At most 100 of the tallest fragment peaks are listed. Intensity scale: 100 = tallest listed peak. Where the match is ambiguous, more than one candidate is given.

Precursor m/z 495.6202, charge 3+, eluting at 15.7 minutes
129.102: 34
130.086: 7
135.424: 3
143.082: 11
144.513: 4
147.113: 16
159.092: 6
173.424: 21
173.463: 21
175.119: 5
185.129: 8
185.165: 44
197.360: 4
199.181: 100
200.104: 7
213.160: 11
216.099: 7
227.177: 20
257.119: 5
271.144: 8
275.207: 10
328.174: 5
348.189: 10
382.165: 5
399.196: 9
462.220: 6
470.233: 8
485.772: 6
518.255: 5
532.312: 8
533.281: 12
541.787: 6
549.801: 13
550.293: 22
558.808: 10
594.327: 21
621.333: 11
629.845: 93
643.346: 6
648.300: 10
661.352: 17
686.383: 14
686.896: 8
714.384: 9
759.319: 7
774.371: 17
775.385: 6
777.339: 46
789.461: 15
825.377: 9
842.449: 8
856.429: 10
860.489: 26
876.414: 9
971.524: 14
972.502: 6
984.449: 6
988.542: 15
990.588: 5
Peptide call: LIAAQQAKEEQKK - 99%
Modified residues: none; Formula: C64H113N19O21; Calculated monoisotopic mass: 1483.8358 Da; Precursor error: +2.0 ppm; Backbone bonds with an ion: 12 of 12; Observed mass: 1483.839 Da
Fragment annotation:
147.11  y1+ +K
275.21  y2+ +K
532.31  y4+ +EQ
661.35  y5+ +E
789.46  y6+ +K
860.49  y7+ +A
988.54  y8+ +Q
558.81  y9++ +Q
594.33  y10++ +A
629.85  y11++ +A
686.38  y12++ +I
227.18  b2+ +LI
541.79  b10++
129.10  y1-H2O+
130.09  y1-NH3+
643.35  y5-H2O+
971.52  y8-NH3+
485.77  y8-H2O++
549.80  y9-H2O++
550.29  y9-NH3++
621.33  y11-NH3++
533.28  b10-NH3++
199.18  a2+
143.08  AA internal
185.13  IA internal
200.10  AQ internal
Apparently also in the isolation window: LVEDANSNK (2+, m/z 495.25): b2+ 213.16, y3+ 348.19, y6+ 648.30, y7+ 777.34, y8+ 876.41

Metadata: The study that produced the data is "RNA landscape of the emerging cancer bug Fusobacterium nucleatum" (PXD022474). The sample material stems from Fusobacterium nucleatum subsp. nucleatum ATCC 23726. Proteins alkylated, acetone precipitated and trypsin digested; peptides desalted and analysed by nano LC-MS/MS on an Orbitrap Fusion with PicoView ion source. Experimental condition: strain: ATCC 23726. Proteins were cut into peptides with trypsin. Peptides were fragmented with HCD and the spectra were recorded on Orbitrap Fusion.